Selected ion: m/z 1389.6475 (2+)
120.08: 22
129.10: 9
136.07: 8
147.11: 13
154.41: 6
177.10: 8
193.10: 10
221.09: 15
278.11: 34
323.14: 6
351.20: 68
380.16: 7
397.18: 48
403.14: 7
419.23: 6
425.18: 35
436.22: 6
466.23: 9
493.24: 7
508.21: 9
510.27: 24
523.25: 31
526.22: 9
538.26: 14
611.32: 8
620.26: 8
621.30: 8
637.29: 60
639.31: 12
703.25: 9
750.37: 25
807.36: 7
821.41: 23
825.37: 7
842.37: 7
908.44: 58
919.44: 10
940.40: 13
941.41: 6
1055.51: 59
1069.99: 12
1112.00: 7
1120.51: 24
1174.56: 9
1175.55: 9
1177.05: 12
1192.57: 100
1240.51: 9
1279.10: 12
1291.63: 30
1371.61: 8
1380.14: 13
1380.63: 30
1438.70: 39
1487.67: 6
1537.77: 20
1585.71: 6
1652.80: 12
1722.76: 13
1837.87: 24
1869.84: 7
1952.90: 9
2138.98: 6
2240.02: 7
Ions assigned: 147.11 is y1, 351.20 is y3, 466.23 is y4, 523.25 is y5, 637.29 is y6, 750.37 is y7, 821.41 is y8, 908.44 is y9, 1055.51 is y10, 1192.57 is y11, 1291.63 is y12, 1438.70 is y13, 1537.77 is y14, 1652.80 is y15, 1837.87 is y17, 919.44 is y17++, 1952.90 is y18, 2138.98 is y20, 1069.99 is y20++, 2240.02 is y21, 1120.51 is y21++, 1177.05 is y22++, 1279.10 is y24++, 221.09 is b2, 278.11 is b3, 425.18 is b4, 538.26 is b5, 639.31 is b6, 825.37 is b8, 940.40 is b9, 1240.51 is b12, 1585.71 is b15, 1722.76 is b16, 1869.84 is b17, 129.10 is y1-H2O, 620.26 is y6-NH3, 1174.56 is y11-H2O, 1175.55 is y11-NH3, 1112.00 is y21-NH3++, 621.30 is b6-H2O, 807.36 is b8-H2O, 193.10 is a2, 397.18 is a4, 510.27 is a5, 611.32 is a6, 1380.14 is p-H2O++, 1380.63 is p-NH3++, 403.14 is int. TGED, 419.23 is int. GFIT, 120.08 is imm(F), 136.07 is imm(Y)
Peptide candidates:
1. GYGFITGEDGQDVFVHFSAINGDGFK as its M+1 isotope	0.99
Elemental formula: C127H177N31O40
Cleavages seen: 21 of 25
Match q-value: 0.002
From protein: Cold-shock protein (GXM18_07700, A0ABX6J5K1)
Residues: 14-39

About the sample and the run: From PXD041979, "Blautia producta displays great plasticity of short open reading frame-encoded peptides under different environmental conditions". The sample was sourced from Blautia producta ATCC 27340 = DSM 2950. Experimental condition: strain: DSM 2950; genome: CP039126; material: cells; time: exponential phase; medium: YCFA; extract: low-molecular-weight fraction, basic depletion (ACN/TEAB). For digestion, trypsin was used. For these spectra the fragmentation method was HCD.